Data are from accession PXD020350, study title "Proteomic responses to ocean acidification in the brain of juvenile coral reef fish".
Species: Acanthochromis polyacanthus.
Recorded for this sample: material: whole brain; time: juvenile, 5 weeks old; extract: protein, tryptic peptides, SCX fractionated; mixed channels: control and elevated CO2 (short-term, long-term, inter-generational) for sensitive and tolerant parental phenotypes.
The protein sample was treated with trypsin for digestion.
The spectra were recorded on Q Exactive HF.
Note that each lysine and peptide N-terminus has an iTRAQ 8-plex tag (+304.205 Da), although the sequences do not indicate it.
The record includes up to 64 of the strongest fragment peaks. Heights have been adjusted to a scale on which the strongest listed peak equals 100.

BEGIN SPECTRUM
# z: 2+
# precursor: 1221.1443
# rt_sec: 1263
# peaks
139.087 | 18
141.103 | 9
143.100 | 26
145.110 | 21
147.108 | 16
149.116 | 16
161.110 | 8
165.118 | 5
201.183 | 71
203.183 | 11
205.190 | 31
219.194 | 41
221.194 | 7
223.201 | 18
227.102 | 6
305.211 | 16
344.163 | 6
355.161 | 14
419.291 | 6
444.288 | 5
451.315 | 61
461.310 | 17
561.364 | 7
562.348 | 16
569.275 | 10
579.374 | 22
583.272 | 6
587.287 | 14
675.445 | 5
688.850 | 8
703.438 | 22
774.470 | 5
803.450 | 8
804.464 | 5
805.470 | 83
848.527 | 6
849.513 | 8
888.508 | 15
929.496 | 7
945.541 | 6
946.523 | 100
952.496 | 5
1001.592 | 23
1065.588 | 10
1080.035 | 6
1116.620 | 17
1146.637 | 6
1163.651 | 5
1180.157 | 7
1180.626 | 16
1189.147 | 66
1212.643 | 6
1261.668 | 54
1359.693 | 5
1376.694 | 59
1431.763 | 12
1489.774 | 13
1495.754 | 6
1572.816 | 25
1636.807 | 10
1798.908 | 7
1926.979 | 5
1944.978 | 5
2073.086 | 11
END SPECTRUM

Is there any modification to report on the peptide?
Yes, report oxidation on M12.

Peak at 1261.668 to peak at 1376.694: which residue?
The peaks are 115.026 apart, matching aspartate (D) with residue mass 115.027.

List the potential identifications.
RLEAGDSIDDLM[+15.9949]PEQK - 99%

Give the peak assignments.
internal PE 227.102, cleaved tag 305.211, internal PEQ 355.161, y1+ 451.315, b1+ 461.310, y2-H2O+ 561.364, y2-NH3+ 562.348, y2+ 579.374, a3+ 675.445, b10++ 688.850, b3+ 703.438, b4+ 774.470, y4+ 805.470, y5-CH4SO+ 888.508, b6-NH3+ 929.496, b6+ 946.523, y5+ 952.496, y6-CH4SO+ 1001.592, y6+ 1065.588, y7-CH4SO+ 1116.620, b8+ 1146.637, parent-CH4SO++ 1189.147, b9+ 1261.668, b10+ 1376.694, y10-CH4SO+ 1431.763, b11+ 1489.774, y10+ 1495.754, b12-CH4SO+ 1572.816, b12+ 1636.807, b14-CH4SO+ 1798.908

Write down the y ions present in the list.
y1, y2, y4, y5, y6 and y10.

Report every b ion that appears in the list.
b1, b3, b4, b6, b8, b9, b10, b11 and b12.